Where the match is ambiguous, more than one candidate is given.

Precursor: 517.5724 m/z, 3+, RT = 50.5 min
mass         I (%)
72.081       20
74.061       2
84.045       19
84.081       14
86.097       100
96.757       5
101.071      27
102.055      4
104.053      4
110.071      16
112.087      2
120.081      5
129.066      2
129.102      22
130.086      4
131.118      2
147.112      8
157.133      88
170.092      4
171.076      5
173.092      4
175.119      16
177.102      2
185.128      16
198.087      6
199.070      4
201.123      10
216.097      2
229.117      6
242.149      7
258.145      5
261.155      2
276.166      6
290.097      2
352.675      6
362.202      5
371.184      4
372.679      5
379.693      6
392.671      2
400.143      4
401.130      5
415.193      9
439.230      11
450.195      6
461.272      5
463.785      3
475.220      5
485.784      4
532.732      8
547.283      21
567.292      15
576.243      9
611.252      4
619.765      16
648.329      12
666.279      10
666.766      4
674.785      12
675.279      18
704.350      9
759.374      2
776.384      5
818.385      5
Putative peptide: AIQSSDMNHQYTR [firm]
PTMs: none
Molecular formula: C63H99N21O23S
Theoretical neutral mass: 1549.6943 Da
Mass error: +0.7 ppm
Intensity explained: 64%
Cleavages seen: 11 of 12
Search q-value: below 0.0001
Protein: Aminotransferase class I/classII large domain-containing protein (TRIADDRAFT_20976, B3RNG4)
Assignments:
T immonium: 74.061
Q-NH3 immonium: 84.045
L/I immonium: 86.097
Q immonium: 101.071
M immonium: 104.053
H immonium: 110.071
R-NH3 immonium: 112.087
a2+: 157.133
y1+: 175.119
b2+: 185.128
internal-QS-H2O: 198.087
internal-QS: 216.097
internal-IQ: 242.149
y2+: 276.166
internal-SSD: 290.097
y5++: 352.675
y3+: 439.230
y7++: 475.220
y8++: 532.732
y4+: 567.292
y9++: 576.243
y10-NH3++: 611.252
y10++: 619.765
y11-H2O++: 674.785
y11-NH3++: 675.279
y5+: 704.350
y6+: 818.385

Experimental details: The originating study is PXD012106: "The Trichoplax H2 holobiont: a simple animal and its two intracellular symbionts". Biological source: Trichoplax sp. H2. Cleaved with trypsin. Instrument = Q Exactive; fragmentation = HCD.